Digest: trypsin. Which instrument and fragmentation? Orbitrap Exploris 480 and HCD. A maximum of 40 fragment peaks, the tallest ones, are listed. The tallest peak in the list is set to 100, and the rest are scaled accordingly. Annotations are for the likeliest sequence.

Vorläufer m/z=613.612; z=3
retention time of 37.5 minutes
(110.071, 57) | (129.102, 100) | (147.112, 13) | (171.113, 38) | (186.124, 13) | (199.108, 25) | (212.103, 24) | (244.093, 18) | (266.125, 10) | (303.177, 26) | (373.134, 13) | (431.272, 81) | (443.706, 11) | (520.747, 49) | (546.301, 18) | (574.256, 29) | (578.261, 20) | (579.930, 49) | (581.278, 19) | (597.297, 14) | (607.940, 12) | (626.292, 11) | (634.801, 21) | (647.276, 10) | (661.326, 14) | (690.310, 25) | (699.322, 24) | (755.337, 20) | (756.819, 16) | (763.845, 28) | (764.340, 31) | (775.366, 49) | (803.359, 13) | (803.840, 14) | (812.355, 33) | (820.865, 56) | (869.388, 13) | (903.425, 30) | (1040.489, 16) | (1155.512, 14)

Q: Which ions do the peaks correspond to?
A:
- y1, 147.112
- y3, 431.272
- y4, 546.301
- y5, 661.326
- y6, 775.366
- y7, 903.425
- y8, 1040.489
- y8^2, 520.747
- y9, 1155.512
- y9^2, 578.261
- y10^2, 634.801
- y11^2, 699.322
- y12^2, 763.845
- y13^2, 820.865
- y14^2, 869.388
- y14^3, 579.930
- b2, 199.108
- b11^2, 647.276
- y1-18, 129.102
- y7-17^2, 443.706
- y10-17^2, 626.292
- y11-18^2, 690.310
- y12-17^2, 755.337
- y13-17^2, 812.355
- a2, 171.113
- parent-17^3, 607.940
- int(PN), 212.103
- int(NE), 244.093
- int(HQ), 266.125
- int(NEE), 373.134
- imm(H), 110.071
- y12^2+i, 764.340

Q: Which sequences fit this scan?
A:
1) TPNEEIDHQNDDQRK 99%